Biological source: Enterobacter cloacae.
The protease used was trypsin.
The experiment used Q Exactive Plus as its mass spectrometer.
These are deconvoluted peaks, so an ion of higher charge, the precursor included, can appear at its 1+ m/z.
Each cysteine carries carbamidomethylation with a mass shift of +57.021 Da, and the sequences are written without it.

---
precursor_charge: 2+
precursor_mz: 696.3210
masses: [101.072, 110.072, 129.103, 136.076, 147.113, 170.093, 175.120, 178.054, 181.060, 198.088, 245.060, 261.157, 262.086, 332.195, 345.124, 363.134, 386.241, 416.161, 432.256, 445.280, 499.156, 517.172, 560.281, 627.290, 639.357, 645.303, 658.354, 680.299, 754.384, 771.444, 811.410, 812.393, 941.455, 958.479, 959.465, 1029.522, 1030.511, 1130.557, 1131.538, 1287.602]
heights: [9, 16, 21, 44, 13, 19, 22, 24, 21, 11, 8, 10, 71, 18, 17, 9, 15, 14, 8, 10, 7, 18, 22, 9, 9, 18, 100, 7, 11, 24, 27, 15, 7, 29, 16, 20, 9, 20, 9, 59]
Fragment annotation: y1 147.11, y2 261.16, y3 332.20, y4 445.28, y6 639.36, y7 754.38, y8 811.41, y9 958.48, y10 1029.52, y11 1130.56, b2 262.09, b3 363.13, y1-H2O 129.10, y9-NH3 941.46, b2-CH4SO 198.09, b2-NH3 245.06, b3-H2O 345.12, b4-H2O 416.16, imm H 110.07
Suggested sequence: NM(+15.99)TAFGN(+0.98)GHIANK
Match probability: 99%
PTMs: oxidation on M2 and deamidation on N7
Intensity explained: 42%
Bonds covered: 10 of 12
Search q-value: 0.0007
Organism: Enterobacter cloacae
Neutral mass: 1390.627 Da